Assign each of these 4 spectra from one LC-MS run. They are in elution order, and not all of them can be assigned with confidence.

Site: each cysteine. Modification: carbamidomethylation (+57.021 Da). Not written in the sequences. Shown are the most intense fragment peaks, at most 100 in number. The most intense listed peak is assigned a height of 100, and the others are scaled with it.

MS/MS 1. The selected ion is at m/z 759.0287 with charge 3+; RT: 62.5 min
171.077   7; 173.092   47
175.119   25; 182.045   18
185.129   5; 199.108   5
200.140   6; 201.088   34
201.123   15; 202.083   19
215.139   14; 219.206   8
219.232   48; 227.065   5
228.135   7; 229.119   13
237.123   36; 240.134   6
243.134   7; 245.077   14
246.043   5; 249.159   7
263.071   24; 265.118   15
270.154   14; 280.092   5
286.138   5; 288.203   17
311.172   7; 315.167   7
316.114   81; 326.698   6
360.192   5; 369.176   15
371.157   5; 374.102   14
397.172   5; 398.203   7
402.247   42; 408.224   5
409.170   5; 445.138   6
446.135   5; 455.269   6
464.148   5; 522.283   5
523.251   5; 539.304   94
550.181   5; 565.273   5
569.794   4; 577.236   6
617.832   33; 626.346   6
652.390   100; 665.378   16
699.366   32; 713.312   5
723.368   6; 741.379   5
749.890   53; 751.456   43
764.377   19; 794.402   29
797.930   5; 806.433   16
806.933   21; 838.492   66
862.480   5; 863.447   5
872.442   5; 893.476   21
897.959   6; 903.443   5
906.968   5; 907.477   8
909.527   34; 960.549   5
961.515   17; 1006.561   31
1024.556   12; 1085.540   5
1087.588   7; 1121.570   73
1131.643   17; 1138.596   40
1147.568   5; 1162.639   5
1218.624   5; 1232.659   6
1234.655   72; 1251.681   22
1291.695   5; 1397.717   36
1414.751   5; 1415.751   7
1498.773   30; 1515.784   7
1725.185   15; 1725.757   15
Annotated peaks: no ion series assigned
Call: unknown

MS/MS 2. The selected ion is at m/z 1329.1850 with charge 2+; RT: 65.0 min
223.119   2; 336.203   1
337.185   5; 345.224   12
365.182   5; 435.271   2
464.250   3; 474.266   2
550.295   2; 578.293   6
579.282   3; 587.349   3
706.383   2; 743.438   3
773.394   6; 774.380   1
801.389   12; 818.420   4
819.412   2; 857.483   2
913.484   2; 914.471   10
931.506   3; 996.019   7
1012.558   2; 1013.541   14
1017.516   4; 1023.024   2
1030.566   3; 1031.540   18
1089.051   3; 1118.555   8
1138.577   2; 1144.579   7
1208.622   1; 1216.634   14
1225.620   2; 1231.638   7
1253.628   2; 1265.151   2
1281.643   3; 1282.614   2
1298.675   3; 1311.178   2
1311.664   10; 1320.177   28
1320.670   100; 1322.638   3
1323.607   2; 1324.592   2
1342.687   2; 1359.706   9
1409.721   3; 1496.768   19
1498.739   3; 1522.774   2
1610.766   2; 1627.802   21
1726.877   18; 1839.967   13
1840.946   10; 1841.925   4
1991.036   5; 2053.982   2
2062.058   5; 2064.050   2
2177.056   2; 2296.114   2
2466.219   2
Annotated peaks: no ion series assigned
Call: none found

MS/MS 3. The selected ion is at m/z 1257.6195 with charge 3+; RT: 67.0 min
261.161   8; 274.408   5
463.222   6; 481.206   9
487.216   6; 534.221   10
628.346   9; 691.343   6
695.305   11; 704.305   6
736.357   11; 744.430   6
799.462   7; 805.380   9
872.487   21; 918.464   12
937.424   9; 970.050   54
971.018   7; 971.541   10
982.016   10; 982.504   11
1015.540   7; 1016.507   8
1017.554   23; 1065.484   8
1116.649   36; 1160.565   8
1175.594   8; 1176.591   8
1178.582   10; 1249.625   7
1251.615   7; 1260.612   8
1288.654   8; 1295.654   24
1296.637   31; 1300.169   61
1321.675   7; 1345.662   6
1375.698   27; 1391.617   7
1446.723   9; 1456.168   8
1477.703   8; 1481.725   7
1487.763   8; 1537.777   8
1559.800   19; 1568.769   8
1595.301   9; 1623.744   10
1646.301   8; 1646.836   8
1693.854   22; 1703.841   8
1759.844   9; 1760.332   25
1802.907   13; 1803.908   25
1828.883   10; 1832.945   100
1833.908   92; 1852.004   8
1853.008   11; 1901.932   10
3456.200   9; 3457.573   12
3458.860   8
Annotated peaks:
1015.540: y9
1175.594: y10
1288.654: y11
1375.698: y12
1446.723: y13
1559.800: y14
1802.907: y17
1160.565: y22++
1260.612: y24++
1537.777: y29++
1595.301: y30++
1759.844: y33++
481.206: b4
695.305: b6
937.424: b8
1065.484: b9
1178.582: b10
1249.625: b11
1251.615: y24-H2O++
1176.591: y10 isotope
1760.332: y33++ isotope
1803.908: y17 isotope
Call: LHDDVDLEQIAAESHGHVGADLASLCSEAALQQIR as its M+2 isotope, probability 90%
Chemical formula: C158H254N48O57S | Bonds covered: 16 of 34

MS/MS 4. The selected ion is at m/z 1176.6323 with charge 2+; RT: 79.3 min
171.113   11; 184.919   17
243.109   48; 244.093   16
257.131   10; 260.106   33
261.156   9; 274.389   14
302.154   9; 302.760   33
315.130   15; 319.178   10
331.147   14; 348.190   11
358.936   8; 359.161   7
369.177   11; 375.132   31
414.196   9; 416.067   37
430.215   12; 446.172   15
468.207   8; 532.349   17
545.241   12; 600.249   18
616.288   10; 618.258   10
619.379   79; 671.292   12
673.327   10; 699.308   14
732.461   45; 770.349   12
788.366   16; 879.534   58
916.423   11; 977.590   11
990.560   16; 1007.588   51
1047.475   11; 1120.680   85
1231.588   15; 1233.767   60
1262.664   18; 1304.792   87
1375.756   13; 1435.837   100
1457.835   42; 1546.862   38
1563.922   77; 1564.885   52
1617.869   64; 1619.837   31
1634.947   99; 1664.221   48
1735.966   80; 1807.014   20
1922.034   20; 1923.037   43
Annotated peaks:
532.349: y5
619.379: y6
732.461: y7
879.534: y8
1007.588: y9
1120.680: y10
1233.767: y11
1304.792: y12
1435.837: y13
1563.922: y14
1634.947: y15
1735.966: y16
1807.014: y17
1922.034: y18
171.113: b2
302.154: b3
430.215: b4
545.241: b5
616.288: b6
788.366: b8
916.423: b9
1047.475: b10
1231.588: b12
990.560: y9-NH3
1546.862: y14-NH3
699.308: b7-H2O
770.349: b8-H2O
244.093: int QD
260.106: int MQ
315.130: int QDA
331.147: int AMQ
348.190: int FIS
375.132: int MQD
446.172: int AMQD
1923.037: y18 isotope
Call: VAMQDATAQMALLQFISSGLKK as its M+1 isotope, probability 99%
Chemical formula: C103H175N27O31S2 | Bonds covered: 16 of 21 | Protein: Aconitate hydratase, mitochondrial (mAcon1, Q9VIE8) | Protein's organism: Drosophila melanogaster

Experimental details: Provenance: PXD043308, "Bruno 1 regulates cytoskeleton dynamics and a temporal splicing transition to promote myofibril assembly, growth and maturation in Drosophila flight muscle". Organism(s): Drosophila melanogaster. Recorded for this sample: material: flight muscle. Peptides were produced with trypsin as the protease. Recorded with HCD fragmentation (instrument: Q Exactive HF).